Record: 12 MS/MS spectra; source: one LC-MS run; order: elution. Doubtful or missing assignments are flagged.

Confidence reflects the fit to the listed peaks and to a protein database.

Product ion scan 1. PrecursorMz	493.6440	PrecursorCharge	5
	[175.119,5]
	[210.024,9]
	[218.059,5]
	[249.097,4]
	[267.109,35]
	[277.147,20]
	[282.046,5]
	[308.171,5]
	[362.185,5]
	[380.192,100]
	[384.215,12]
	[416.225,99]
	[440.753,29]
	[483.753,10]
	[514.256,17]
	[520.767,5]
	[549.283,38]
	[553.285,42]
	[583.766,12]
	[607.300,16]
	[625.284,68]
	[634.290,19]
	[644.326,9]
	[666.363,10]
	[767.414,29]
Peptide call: VAHAHQPHAC[Carbamidomethyl]GTVGC[Carbamidomethyl]LTLHPGSR at M+1
Assignment confidence: 0.99
Next best: none
Protein's organism: Pseudomonas putida
Neutral mass: 2463.184 Da (M+1 peak)
Fragment matches: 175.119: y1; 218.059: int. C[Carbamidomethyl]G; 277.147: y5^2; 308.171: b3; 362.185: b7-H2O^2; 384.215: y7^2; 416.225: y4; 440.753: y8^2; 520.767: y9^2; 549.283: y10^2; 553.285: y5; 583.766: b11^2; 607.300: y17^3; 625.284: b12-H2O^2; 634.290: b12^2; 644.326: b6; 666.363: y6; 767.414: y7

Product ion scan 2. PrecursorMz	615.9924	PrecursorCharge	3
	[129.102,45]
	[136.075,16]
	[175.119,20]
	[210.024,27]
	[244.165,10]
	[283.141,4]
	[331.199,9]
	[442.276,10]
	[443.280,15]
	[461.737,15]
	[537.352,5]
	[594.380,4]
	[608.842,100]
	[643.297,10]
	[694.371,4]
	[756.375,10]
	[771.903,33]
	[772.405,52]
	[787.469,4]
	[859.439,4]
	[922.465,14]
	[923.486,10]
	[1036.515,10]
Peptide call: ARLPVGSQGGPMTYVSPK at M+1
Assignment confidence: 0.85
Next best: something else (prob. 0.15)
Protein's organism: Pseudomonas putida
Neutral mass: 1844.955 Da (M+1 peak)
Fragment matches: 129.102: y1-H2O; 136.075: Imm-Y; 244.165: y2; 331.199: y3; 461.737: y8^2; 537.352: b5; 594.380: b6; 694.371: y6; 922.465: y8; 1036.515: y10

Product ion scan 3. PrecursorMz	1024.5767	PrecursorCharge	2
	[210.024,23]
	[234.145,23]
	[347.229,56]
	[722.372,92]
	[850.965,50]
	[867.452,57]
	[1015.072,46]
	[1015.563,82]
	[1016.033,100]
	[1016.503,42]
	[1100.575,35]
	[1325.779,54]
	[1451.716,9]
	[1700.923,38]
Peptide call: ILTGDKVRVELTPYDLSK at M+1
Assignment confidence: 0.60
Next best: something else (prob. 0.40)
Neutral mass: 2047.139 Da (M+1 peak)
Fragment matches: 234.145: y2; 347.229: y3; 722.372: y6; 850.965: b15^2; 1015.072: prec-H2O^2; 1015.563: prec-NH3^2; 1325.779: b12; 1700.923: b15

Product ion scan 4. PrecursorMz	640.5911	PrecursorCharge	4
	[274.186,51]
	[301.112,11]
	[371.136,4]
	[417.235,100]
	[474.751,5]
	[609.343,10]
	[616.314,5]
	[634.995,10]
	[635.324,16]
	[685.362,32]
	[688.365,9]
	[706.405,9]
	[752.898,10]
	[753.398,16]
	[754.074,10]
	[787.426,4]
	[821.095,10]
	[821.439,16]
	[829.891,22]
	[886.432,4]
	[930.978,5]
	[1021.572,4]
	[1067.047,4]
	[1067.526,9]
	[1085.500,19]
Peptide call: VGVGLGTNYEQWVKKDVPQADVR at M+1
Assignment confidence: 0.60
Next best: something else (prob. 0.40)
Neutral mass: 2558.335 Da (M+1 peak)
Fragment matches: 274.186: y2; 685.362: y6; 821.439: b15-H2O^2; 930.978: y15^2; 1067.047: y18^2

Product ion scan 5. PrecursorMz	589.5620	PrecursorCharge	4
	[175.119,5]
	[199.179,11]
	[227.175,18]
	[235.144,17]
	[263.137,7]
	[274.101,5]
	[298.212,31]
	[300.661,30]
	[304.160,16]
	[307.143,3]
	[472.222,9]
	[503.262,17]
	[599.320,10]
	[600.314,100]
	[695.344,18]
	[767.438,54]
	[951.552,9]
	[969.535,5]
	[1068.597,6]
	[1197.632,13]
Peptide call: IADEAKLDLVEISADAVPPVC[Carbamidomethyl]K at M+2
Assignment confidence: 0.90
Next best: none
Protein's organism: Pseudomonas putida
Neutral mass: 2354.219 Da (M+2 peak)
Fragment matches: 274.101: int. SAD; 300.661: y5^2; 307.143: y2; 503.262: y4; 599.320: b11^2; 600.314: y5; 969.535: b9; 1068.597: b10; 1197.632: b11

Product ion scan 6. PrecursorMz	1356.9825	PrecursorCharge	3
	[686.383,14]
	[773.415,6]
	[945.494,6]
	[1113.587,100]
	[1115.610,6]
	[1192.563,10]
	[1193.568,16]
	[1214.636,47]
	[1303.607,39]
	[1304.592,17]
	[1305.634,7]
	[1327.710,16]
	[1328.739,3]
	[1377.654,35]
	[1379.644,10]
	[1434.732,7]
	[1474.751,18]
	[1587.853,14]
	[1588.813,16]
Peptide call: FVVGHLC[Carbamidomethyl]SSSTQPASDIYEDEGVIM[Oxidation]ITPAATSPEITAR at M+3
Assignment confidence: 0.50
Next best: FVVGHLC[Carbamidomethyl]SSSTQ[Deamidated]PASDIYEDEGVIM[Oxidation]ITPAATSPEITAR at M+2 (prob. 0.10); something else (prob. 0.40)
Either deamidation, or the instrument picked a heavier isotope.
Neutral mass: 4067.926 Da (M+3 peak)
Fragment matches for the first candidate: 686.383: y6; 773.415: y7; 945.494: y9; 1113.587: y11; 1214.636: y12; 1303.607: b12; 1327.710: y13; 1474.751: y14; 1587.853: y15

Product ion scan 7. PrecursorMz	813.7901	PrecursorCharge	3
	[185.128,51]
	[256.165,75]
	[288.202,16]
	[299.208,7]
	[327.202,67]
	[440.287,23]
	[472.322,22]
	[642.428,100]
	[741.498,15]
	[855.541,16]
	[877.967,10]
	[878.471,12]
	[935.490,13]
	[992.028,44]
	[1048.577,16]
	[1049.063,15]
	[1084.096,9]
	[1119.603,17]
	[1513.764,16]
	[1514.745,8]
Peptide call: ALSAIIDLKGDNEDQNVGIALLR at M+1
Assignment confidence: 0.90
Next best: none
Protein's organism: Pseudomonas putida
Neutral mass: 2438.348 Da (M+1 peak)
Fragment matches: 185.128: b2; 288.202: y2; 299.208: int. LKG; 472.322: y4; 642.428: y6; 741.498: y7; 855.541: y8; 877.967: y16^2; 878.471: y16^2 13C; 935.490: y17^2; 992.028: y18^2; 1048.577: y19^2; 1084.096: y20^2; 1513.764: y14

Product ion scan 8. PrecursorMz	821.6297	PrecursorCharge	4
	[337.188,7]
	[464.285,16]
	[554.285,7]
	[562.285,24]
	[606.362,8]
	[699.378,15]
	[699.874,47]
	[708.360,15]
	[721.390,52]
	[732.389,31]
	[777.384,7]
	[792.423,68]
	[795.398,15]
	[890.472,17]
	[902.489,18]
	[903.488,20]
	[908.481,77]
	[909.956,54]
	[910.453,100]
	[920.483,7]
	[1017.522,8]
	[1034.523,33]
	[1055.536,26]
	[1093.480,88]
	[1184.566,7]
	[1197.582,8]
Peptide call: KSDDSLFDANIATFEEDGGAYNQADAAGFIK at M+3
Assignment confidence: 0.90
Next best: none
Protein's organism: Pseudomonas putida
Neutral mass: 3282.490 Da (M+3 peak)
Fragment matches: 464.285: y4; 606.362: y6; 721.390: y7; 792.423: y8; 920.483: y9; 1034.523: y10; 1093.480: b10; 1197.582: y11

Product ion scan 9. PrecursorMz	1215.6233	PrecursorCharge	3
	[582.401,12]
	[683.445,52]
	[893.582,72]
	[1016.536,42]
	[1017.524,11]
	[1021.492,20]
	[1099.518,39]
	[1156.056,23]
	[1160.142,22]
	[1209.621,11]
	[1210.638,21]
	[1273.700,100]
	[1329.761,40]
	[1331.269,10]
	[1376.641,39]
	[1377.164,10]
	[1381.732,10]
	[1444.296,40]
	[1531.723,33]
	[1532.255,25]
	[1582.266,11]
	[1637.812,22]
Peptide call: AKGLLVEDQGAQC[Carbamidomethyl]VFLEEFKNSDGDPLPVIVQK at M+1
Assignment confidence: 0.40
Next best: AKGLLVEDQGAQC[Carbamidomethyl]VFLEEFKN[Deamidated]SDGDPLPVIVQK (prob. 0.10); AKGLLVEDQGAQC[Carbamidomethyl]VFLDEFKNSEGDPLPVIVQK at M+1 (prob. 0.05); something else (prob. 0.45)
Neutral mass: 3643.848 Da (M+1 peak)
Fragment matches for the first candidate: 582.401: b6; 683.445: y6; 893.582: y8; 1209.621: prec-NH3^3; 1210.638: b12; 1381.732: y13; 1531.723: y27^2; 1637.812: y29^2

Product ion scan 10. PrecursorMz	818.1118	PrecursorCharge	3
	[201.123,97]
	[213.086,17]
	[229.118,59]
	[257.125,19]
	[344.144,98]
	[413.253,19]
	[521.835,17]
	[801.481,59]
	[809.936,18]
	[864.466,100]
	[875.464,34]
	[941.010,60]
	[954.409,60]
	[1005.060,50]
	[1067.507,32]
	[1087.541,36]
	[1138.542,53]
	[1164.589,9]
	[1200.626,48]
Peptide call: DLDVKYVFQEGDLKDLSVLVR at M+1
Assignment confidence: 0.90
Next best: none
Protein's organism: Pseudomonas putida
Neutral mass: 2451.314 Da (M+1 peak)
Fragment matches: 201.123: a2; 229.118: b2; 344.144: b3; 521.835: y9^2; 801.481: y7; 809.936: y14^2; 941.010: y16^2; 1005.060: y17^2

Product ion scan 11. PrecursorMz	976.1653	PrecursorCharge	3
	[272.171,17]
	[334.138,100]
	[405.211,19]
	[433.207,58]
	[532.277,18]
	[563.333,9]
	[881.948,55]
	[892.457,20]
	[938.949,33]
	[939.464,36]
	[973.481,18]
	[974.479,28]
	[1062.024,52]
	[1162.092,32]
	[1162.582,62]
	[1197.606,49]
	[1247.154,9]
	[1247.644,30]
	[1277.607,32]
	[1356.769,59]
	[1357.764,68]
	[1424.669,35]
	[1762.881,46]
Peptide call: ADFVVASIFVNPLQFGANEDLDKYPR at M+1
Assignment confidence: 0.90
Next best: none
Protein's organism: Pseudomonas putida
Neutral mass: 2925.474 Da (M+1 peak)
Fragment matches: 272.171: y2; 334.138: b3; 405.211: a4; 433.207: b4; 532.277: b5; 563.333: y4; 881.948: y15^2; 938.949: y16^2; 1062.024: y18^2; 1162.092: y20^2; 1197.606: y21^2; 1247.154: y22^2; 1277.607: y11; 1424.669: y12; 1762.881: y15

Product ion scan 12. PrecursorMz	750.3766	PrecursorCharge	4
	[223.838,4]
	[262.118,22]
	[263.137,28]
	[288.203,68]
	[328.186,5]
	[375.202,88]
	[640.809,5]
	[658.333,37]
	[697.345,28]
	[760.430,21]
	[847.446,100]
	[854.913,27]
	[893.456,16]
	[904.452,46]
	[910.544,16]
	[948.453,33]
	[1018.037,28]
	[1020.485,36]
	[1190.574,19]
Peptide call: MDRVFIEGLEVDTVIGAYDWERDIR at M+1
Assignment confidence: 0.90
Next best: none
Protein's organism: Pseudomonas putida
Neutral mass: 2997.477 Da (M+1 peak)
Fragment matches: 288.203: y2; 640.809: y10^2; 697.345: y11^2; 854.913: y14^2; 904.452: y15^2; 948.453: b8; 1190.574: b10

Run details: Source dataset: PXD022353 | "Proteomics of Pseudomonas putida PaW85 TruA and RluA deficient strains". The sample under study is from Pseudomonas putida KT2440. Conditions of this sample: strain: PaW85 (KT2440 isogenic); material: whole cells; genotype: truA deletion; medium: M9 glucose + casamino acids; time: mid-log phase. Peptides were generated by digestion with trypsin. These spectra were measured on LTQ Orbitrap XL.